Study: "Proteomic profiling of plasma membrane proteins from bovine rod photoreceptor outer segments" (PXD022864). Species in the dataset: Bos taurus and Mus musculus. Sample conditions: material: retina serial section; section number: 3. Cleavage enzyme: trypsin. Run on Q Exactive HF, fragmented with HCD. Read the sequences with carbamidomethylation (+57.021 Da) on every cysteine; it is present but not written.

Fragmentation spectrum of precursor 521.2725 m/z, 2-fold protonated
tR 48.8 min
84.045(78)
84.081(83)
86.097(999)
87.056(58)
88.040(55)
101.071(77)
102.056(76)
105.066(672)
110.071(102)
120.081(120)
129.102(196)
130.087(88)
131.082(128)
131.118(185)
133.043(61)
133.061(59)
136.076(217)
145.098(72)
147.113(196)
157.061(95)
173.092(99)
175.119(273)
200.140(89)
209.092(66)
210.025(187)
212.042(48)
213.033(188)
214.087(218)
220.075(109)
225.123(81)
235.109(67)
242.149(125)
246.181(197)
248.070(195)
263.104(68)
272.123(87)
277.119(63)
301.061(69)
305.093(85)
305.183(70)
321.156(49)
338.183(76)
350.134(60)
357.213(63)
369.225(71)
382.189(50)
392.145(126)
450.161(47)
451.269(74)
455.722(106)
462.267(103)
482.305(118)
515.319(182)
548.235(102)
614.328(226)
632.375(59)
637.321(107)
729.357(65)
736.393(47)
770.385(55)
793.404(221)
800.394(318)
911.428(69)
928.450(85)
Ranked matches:
1. IQADYLYR (99%)
Modifications: none
Formula: C48H72N12O14
Monoisotopic mass: 1040.5291 Da
Matched intensity: 36%
Backbone bonds with an ion: 7 of 7
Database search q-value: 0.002
Specificity: one end was not made by the enzyme
Fragment annotation: Q-NH3 immonium = 84.045, L/I immonium = 86.097, D immonium = 88.040, Q immonium = 101.071, Y immonium = 136.076, y1 = 175.119, b2-NH3 = 225.123, b2 = 242.149, y2-NH3 = 321.156, y2 = 338.183, internal ADY = 350.134, y3 = 451.269, y7-H2O^2 = 455.722, y4 = 614.328, y5 = 729.357, y6 = 800.394, y7-NH3 = 911.428, y7 = 928.450